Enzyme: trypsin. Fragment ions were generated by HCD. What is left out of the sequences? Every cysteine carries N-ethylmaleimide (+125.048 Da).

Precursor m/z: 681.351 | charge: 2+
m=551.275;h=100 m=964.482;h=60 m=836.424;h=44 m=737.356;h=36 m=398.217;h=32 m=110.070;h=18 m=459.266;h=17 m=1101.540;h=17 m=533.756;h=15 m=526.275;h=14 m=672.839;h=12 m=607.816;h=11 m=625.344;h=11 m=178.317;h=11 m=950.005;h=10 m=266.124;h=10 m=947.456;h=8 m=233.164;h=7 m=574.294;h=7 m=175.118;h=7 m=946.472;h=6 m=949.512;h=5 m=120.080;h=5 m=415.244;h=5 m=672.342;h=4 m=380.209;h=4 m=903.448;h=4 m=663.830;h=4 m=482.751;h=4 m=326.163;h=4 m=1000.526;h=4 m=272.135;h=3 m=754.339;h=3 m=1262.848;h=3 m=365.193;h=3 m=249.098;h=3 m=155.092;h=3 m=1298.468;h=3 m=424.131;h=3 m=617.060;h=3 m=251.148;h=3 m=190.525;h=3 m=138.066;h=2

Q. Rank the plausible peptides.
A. FLHQVYDAVNR
Certainty: confident, 99%

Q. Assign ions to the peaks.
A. 110.070 -> imm H, 120.080 -> imm F, 175.118 -> y1, 233.164 -> a2, 251.148 -> int LH, 266.124 -> int HQ, 272.135 -> y2-NH3, 365.193 -> int HQV, 380.209 -> b3-H2O, 398.217 -> b3, 459.266 -> y4, 526.275 -> b4, 551.275 -> y9 2+, 574.294 -> y5, 607.816 -> y10 2+, 625.344 -> b5, 672.342 -> precursor-H2O 2+, 672.839 -> precursor-NH3 2+, 737.356 -> y6, 836.424 -> y7, 946.472 -> y8-H2O, 947.456 -> y8-NH3, 964.482 -> y8, 1101.540 -> y9